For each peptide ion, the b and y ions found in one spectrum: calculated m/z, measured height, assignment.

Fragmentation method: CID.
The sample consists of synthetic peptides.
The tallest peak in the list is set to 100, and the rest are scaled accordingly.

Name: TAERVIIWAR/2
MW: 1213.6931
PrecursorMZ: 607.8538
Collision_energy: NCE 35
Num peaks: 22
173.092 2 b2
175.119 9 y1
246.156 8 y2
279.156 1 b5^2+
302.135 3 b3
379.240 1 y6^2+
392.240 4 b7^2+
432.235 19 y3
457.290 100 y7^2+
458.236 19 b4
521.811 15 y8^2+
545.319 37 y4
557.304 19 b5
557.330 19 y9^2+
658.404 40 y5
670.388 23 b6
757.472 44 y6
783.472 43 b7
913.573 3 y7
969.552 29 b8
1040.589 49 b9
1042.616 3 y8

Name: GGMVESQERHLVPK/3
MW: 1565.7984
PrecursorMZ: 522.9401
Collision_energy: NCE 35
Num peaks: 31
147.113 1 y1
172.121 1 y3^2+
244.166 8 y2
246.091 9 b3
297.192 1 y5^2+
343.234 1 y3
345.159 4 b4
375.243 3 y6^2+
439.764 1 y7^2+
456.318 2 y4
474.202 2 b5
487.722 2 b9^2+
547.309 14 y9^2+
556.251 2 b10^2+
561.234 1 b6
593.377 1 y5
611.831 59 y10^2+
612.793 42 b11^2+
661.365 100 y11^2+
662.327 23 b12^2+
689.292 1 b7
710.854 4 b13^2+
726.885 16 y12^2+
749.478 1 y6
755.396 1 y13^2+
818.335 1 b8
878.521 1 y7
974.436 1 b9
1093.611 1 y9
1111.495 1 b10
1224.579 1 b11

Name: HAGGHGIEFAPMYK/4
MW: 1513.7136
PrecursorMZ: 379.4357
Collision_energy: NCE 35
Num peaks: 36
147.113 1 y1
154.073 1 b5^3+
155.592 1 y2^2+
162.077 1 b4^2+
173.080 1 b6^3+
209.103 1 b2
221.112 1 y3^2+
230.606 1 b5^2+
259.117 6 b6^2+
266.125 1 b3
269.638 54 y4^2+
302.812 2 b9^3+
305.157 1 y5^2+
310.176 1 y2
315.659 9 b7^2+
323.146 1 b4
326.491 49 b10^3+
358.842 2 b11^3+
380.180 1 b8^2+
398.199 1 y10^3+
417.206 1 y11^3+
441.217 2 y3
443.212 1 y7^2+
453.714 100 b9^2+
456.877 1 b13^3+
460.205 2 b5
489.233 60 b10^2+
499.754 1 y8^2+
517.227 4 b6
528.265 1 y9^2+
538.269 55 y4
603.280 1 b12^2+
609.307 1 y5
625.305 1 y11^2+
630.311 1 b7
759.353 1 b8

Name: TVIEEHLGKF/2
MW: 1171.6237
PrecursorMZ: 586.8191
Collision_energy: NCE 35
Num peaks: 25
166.086 1 y1
201.123 23 b2
294.181 4 y2
301.176 1 y5^2+
314.207 5 b3
351.203 14 y3
355.179 1 b6^2+
365.698 1 y6^2+
430.219 4 y7^2+
440.232 1 b8^2+
443.250 5 b4
464.287 12 y4
486.761 100 y8^2+
504.280 29 b9^2+
536.295 11 y9^2+
572.293 9 b5
601.346 11 y5
709.352 10 b6
730.388 19 y6
822.436 19 b7
859.431 34 y7
879.457 12 b8
972.515 69 y8
1007.552 5 b9
1071.583 1 y9

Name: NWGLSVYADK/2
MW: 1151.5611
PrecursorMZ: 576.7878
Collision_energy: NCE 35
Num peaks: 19
262.140 2 y2
298.158 1 y5^2+
301.130 24 b2
333.177 3 y3
358.151 11 b3
398.216 1 y7^2+
471.235 10 b4
496.240 8 y4
519.766 14 y9^2+
558.267 15 b5
595.309 5 y5
657.336 1 b6
682.341 28 y6
795.425 10 y7
820.399 2 b7
852.446 100 y8
891.436 1 b8
1006.463 1 b9
1038.526 1 y9

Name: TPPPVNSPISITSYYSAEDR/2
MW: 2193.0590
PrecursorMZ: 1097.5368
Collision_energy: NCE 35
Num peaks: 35
393.213 1 b4
419.188 3 y3
490.226 2 y4
492.282 4 b5
577.258 14 y5
606.325 4 b6
693.357 11 b7
740.321 16 y6
751.362 1 y13^2+
790.409 2 b8
794.878 2 y14^2+
851.900 1 y15^2+
901.434 1 y16^2+
903.384 18 y7
903.493 18 b9
990.416 31 y8
990.525 31 b10
1091.464 17 y9
1103.609 1 b11
1204.548 15 y10
1204.657 15 b12
1291.580 27 y11
1291.689 27 b13
1404.664 4 y12
1454.753 4 b14
1501.717 100 y13
1588.749 41 y14
1617.816 4 b15
1702.792 17 y15
1704.848 2 b16
1775.885 1 b17
1801.860 2 y16
1898.913 19 y17
1904.928 4 b18
1995.966 48 y18

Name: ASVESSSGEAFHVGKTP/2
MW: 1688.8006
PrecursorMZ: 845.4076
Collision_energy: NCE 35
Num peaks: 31
258.145 1 b3
387.187 3 b4
402.235 3 y4
474.219 1 b5
501.303 2 y5
561.251 1 b6
595.260 1 b12^2+
638.362 6 y6
644.794 1 b13^2+
648.284 1 b7
673.305 1 b14^2+
705.305 1 b8
716.839 7 y14^2+
737.352 12 b15^2+
766.373 5 y15^2+
785.430 2 y7
787.876 100 b16^2+
834.348 2 b9
856.468 2 y8
905.385 1 b10
985.510 1 y9
1042.532 2 y10
1052.453 2 b11
1129.564 4 y11
1189.512 11 b12
1216.596 3 y12
1288.580 13 b13
1303.628 4 y13
1345.602 1 b14
1432.670 1 y14
1473.697 4 b15

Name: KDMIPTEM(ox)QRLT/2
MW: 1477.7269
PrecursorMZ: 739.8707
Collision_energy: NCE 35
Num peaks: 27
233.150 1 y2
244.129 10 b2
375.170 3 b3
389.251 2 y3
397.197 4 y6^2+
408.202 3 b7^2+
488.254 23 b4
496.247 10 y8^2+
517.309 4 y4
552.790 5 y9^2+
585.307 8 b5
618.310 7 y10^2+
623.800 19 b10^2+
664.345 12 y5
680.342 92 b11^2+
686.354 21 b6
793.387 4 y6
815.397 5 b7
894.435 11 y7
962.432 5 b8
991.488 100 y8
1090.491 1 b9
1104.572 22 y9
1235.612 33 y10
1246.592 4 b10
1350.639 6 y11
1359.676 1 b11